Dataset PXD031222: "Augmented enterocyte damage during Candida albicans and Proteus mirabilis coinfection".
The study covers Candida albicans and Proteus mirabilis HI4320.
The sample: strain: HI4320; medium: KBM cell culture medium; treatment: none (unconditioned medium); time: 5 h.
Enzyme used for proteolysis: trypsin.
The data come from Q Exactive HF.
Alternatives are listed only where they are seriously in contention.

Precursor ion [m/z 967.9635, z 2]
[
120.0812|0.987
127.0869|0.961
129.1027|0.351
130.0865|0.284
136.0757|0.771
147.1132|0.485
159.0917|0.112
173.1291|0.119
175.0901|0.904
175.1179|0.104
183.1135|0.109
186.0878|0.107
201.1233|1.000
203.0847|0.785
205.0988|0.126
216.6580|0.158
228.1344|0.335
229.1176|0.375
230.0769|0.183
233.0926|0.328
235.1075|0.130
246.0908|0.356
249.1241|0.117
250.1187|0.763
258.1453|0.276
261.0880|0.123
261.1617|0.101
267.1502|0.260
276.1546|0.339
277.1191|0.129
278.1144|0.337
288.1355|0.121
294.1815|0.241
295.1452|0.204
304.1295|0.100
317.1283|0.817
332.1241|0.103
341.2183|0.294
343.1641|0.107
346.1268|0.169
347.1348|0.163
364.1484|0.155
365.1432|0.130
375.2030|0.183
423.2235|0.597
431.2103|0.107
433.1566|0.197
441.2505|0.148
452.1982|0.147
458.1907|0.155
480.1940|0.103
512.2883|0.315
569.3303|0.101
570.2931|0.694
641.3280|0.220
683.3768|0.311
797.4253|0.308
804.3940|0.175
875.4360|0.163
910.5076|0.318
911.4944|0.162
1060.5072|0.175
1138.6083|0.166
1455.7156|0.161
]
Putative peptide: AMNYSTEDILNLFFEK [99%]
PTMs: none
Elemental formula: C88H131N19O28S
Calculated mass: 1933.9132 Da
Error: -0.4 ppm
Share of listed intensity explained: 68%
Measured neutral mass: 1933.912 Da
Residues the ladder does not order: A1-M2, S5-E7
Assignments:
120.08 → imm. F
129.10 → y1-18
130.09 → y1-17
136.08 → imm. Y
147.11 → y1
175.09 → a2
203.08 → b2
228.13 → int. LN
246.09 → int. MN
249.12 → int. FE-28
250.12 → int. NY-28
258.15 → y2-18
261.16 → int. LF
267.15 → int. FF-28
276.15 → y2
277.12 → int. FE
278.11 → int. NY
295.15 → int. FF
317.13 → b3
341.22 → int. ILN
346.13 → int. TED
347.13 → int. NYS-18
365.14 → int. NYS
375.20 → int. NLF
423.22 → y3
433.16 → int. STED
452.20 → a4
480.19 → b4
512.29 → y8^2
570.29 → y4
683.38 → y5
797.43 → y6
910.51 → y7
1138.61 → y9
1455.72 → y12
Likely interfering peptide: DLNDFGTINAAYEAFFK (2+, m/z 968.46): b2 229.12, y2 294.18, b3 343.16, y3 441.25, b4 458.19, y5 641.33, y6 804.39, y7 875.44, y9 1060.51